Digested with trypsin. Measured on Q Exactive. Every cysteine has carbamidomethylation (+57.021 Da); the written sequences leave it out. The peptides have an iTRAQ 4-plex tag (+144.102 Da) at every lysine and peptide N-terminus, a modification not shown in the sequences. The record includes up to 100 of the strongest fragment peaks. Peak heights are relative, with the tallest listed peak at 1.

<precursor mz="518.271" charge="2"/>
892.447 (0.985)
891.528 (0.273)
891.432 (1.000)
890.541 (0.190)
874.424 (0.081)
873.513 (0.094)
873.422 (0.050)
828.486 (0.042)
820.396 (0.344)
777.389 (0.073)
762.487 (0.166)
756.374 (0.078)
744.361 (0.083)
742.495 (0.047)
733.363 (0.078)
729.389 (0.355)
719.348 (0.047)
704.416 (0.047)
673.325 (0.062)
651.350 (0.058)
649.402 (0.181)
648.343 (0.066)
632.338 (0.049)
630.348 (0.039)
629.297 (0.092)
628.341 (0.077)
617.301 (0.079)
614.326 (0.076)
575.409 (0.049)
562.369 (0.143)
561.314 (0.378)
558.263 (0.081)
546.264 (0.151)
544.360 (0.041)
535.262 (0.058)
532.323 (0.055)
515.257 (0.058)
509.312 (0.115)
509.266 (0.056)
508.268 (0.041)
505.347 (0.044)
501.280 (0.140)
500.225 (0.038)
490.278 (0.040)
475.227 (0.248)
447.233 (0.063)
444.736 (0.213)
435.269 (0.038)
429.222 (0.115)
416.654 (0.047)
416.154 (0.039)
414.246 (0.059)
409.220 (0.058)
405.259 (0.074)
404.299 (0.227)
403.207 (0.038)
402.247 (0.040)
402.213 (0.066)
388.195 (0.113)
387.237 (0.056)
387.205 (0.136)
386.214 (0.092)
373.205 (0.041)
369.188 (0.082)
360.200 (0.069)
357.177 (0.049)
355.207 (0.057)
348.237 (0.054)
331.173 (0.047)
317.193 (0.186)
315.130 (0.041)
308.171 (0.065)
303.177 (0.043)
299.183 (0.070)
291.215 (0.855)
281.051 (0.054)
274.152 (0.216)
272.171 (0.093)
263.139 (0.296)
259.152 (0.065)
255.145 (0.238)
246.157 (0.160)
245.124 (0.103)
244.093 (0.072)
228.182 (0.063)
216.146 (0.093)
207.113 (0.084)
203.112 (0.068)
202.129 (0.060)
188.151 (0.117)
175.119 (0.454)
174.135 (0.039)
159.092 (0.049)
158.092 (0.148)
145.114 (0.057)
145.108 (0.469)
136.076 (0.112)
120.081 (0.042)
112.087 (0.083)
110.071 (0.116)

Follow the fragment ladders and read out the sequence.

Given a precursor m/z of 518.271 and a charge of 2+, the neutral mass equals 1034.527 Da.

y series (read from the C-terminus; start 19.018, water plus a proton):
y2 263.139: +244.121 = a gap that fits F + P, or L/I + M (order open)
y4 490.278: +227.139 = a gap that fits A + R, or L/I + N, or Q + V (order open)
y5 561.314: +71.036 = A
y7 733.363: +172.049 = a gap that fits D + G (order open)
y8 820.396: +87.033 = S
From the last y ion to the intact peptide (MH+): 215.14 = A with the terminal +144.10

With a proton (1.007) as the starting point, the b ladder from the N-terminus reads:
b1 216.146: +215.139 = A with the terminal +144.10
b2 303.177: +87.031 = S
b3 360.200: +57.023 = G
b4 475.227: +115.027 = D
b5 546.264: +71.037 = A
b6 617.301: +71.037 = A
From the final b ion to the full peptide (MH+, water subtracted): 400.22 = an unresolved gap

From b 617.301, y 263.139 and the neutral mass: 156.10 = R

These singly charged ions give only part of the sequence: ASGDAAR[gap 244.121].

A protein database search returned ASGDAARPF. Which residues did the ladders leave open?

PF weighs 244.121, for the gap of 244.121.
Its calculated mass is 1034.527 Da, and the precursor gives 1034.527.

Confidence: 99%
Assigned peaks:
263.139 y2 +PF
490.278 y4 +AR
561.314 y5 +A
733.363 y7 +GD
820.396 y8 +S
216.146 b1 +A
303.177 b2 +S
360.200 b3 +G
475.227 b4 +D
546.264 b5 +A
617.301 b6 +A
387.205 b7++ +R
402.213 y3-NH3
756.374 b7-NH3
188.151 a1
447.233 a4
509.266 precursor-H2O++
112.087 imm. R-NH3
120.081 imm. F
145.108 whole tag